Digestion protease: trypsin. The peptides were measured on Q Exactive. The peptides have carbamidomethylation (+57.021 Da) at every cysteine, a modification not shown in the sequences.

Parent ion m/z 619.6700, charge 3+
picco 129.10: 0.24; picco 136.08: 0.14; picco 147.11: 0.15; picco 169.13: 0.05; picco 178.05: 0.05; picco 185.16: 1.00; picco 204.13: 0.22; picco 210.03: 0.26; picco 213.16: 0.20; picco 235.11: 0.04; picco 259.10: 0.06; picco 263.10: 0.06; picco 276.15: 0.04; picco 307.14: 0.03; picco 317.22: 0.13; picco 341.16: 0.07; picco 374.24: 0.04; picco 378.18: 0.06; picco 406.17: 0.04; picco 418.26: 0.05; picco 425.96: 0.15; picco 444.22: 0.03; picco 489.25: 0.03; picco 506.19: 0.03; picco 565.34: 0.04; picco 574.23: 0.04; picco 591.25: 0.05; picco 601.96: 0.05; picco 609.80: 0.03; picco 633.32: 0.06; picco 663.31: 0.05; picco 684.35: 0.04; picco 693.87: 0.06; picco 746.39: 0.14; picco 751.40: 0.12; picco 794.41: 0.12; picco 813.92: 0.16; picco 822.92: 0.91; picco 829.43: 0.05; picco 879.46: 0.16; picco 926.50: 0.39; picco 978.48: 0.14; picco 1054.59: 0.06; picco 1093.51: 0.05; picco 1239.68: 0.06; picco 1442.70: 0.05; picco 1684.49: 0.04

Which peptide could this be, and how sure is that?
VIGSNFGQKPYTFTLGK (99%)

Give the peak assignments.
y1-H2O: 129.10
Imm-Y: 136.08
y1: 147.11
a2: 185.16
y2: 204.13
b2: 213.16
int GSN: 259.10
y3: 317.22
int GSNF: 406.17
y4: 418.26
y5: 565.34
y12²⁺: 693.87
y14²⁺: 794.41
y15-H2O²⁺: 813.92
y15²⁺: 822.92
y7: 829.43
y16²⁺: 879.46
y8: 926.50
y9: 1054.59
y11: 1239.68